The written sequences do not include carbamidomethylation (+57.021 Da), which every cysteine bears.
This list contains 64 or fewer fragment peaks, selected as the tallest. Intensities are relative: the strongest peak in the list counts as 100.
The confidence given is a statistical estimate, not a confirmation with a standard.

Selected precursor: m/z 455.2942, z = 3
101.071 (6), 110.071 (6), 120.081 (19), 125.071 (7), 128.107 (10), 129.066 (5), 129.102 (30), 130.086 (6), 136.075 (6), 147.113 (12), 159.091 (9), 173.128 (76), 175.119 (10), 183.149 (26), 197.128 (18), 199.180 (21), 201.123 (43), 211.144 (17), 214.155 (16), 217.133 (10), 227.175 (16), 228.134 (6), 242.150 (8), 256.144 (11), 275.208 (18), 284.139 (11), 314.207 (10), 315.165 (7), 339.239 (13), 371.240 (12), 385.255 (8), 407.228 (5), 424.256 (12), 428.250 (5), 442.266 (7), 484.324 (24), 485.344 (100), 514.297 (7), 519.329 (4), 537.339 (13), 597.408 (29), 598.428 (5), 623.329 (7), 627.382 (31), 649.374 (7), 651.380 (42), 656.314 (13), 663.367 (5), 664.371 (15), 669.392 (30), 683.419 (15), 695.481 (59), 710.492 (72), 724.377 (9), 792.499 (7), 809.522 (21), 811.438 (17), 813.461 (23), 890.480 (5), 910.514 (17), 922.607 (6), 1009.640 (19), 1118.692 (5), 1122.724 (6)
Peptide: QIISLNPLPLKK, 0.99
Modified residues: none | Calculated monoisotopic mass: 1362.8599 Da | Bond coverage: 9 of 11 | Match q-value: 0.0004 | Precursor neutral mass: 1362.861 Da | Residues the ladder does not order: Q1-I2, P9-L10
What each peak is: 147.113 (y1) | 275.208 (y2) | 485.344 (y4) | 598.428 (y5) | 695.481 (y6) | 809.522 (y7) | 922.607 (y8) | 1009.640 (y9) | 1122.724 (y10) | 242.150 (b2) | 442.266 (b4) | 669.392 (b6) | 129.102 (y1-H2O) | 130.086 (y1-NH3) | 792.499 (y7-NH3) | 424.256 (b4-H2O) | 537.339 (b5-H2O) | 651.380 (b6-H2O) | 101.071 (a1) | 214.155 (a2) | 314.207 (internal IIS) | 315.165 (internal SLN) | 339.239 (internal PLK) | 428.250 (internal ISLN)

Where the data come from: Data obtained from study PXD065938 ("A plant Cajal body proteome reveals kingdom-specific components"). Material from Nicotiana benthamiana was analysed. Conditions of this sample: material: leaf nuclear fractions and isolated Cajal bodies; extract: fluorescence-activated sorted nuclei and particles, crosslink reversed; method: label-free, Orbitrap Exploris 480, top20 HCD; pooled peak list. Peptides were produced with trypsin as the protease. Charge deconvolution was applied to those fragments whose charge was readable.